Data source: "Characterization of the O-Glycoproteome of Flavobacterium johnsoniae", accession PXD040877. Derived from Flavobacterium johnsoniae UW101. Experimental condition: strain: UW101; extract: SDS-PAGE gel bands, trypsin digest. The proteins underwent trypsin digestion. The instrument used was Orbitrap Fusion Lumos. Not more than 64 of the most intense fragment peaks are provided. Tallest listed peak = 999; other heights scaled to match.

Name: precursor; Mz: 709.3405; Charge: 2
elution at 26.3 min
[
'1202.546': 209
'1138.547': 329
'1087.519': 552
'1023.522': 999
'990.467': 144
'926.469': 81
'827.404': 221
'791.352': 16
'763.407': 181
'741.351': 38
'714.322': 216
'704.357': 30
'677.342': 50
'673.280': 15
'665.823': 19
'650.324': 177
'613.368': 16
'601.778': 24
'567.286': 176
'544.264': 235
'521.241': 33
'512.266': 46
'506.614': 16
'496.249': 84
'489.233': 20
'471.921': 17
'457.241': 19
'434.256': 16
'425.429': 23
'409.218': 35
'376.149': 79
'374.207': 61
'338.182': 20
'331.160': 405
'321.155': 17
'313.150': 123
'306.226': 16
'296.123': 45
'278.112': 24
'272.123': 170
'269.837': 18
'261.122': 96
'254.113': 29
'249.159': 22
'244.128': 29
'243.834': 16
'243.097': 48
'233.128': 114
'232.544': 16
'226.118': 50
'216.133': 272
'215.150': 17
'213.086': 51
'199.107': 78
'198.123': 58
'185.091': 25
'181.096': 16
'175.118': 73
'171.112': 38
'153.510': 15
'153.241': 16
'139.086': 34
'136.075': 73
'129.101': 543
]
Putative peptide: SKDPYLM[Oxidation]ASAYR [0.99]
Precursor mass error: -3.0 ppm | Share of listed intensity explained: 81% | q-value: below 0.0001 | Source protein: SprE (sprE, A1E5T9) | Order taken from the database: none
Annotation:
y1 +R 175.12
y2 +Y 338.18
y3 +A 409.22
y4 +S 496.25
y5 +A 567.29
y6 +M[Oxidation] 714.32
y7 +L 827.40
y8 +Y 990.47
y9 +P 1087.52
y9++ 544.26
y10 +D 1202.55
y10++ 601.78
y11++ +K 665.82
b2 +SK 216.13
b3 +D 331.16
b6 +PYL 704.36
y2-NH3 321.16
y6-CH4SO 650.32
y7-CH4SO 763.41
y8-CH4SO 926.47
y9-CH4SO 1023.52
y9-CH4SO++ 512.27
y10-CH4SO 1138.55
b2-H2O 198.12
b2-NH3 199.11
b3-H2O 313.15
prec-CH4SO++ 677.34
int(DP-CO) 185.09
int(DP) 213.09
int(PY-CO) 233.13
int(KD) 244.13
int(PY) 261.12
int(PYL) 374.21
int(DPY) 376.15
int(DPYL) 489.23
int(PYLM[Oxidation]) 521.24
imm. Y 136.08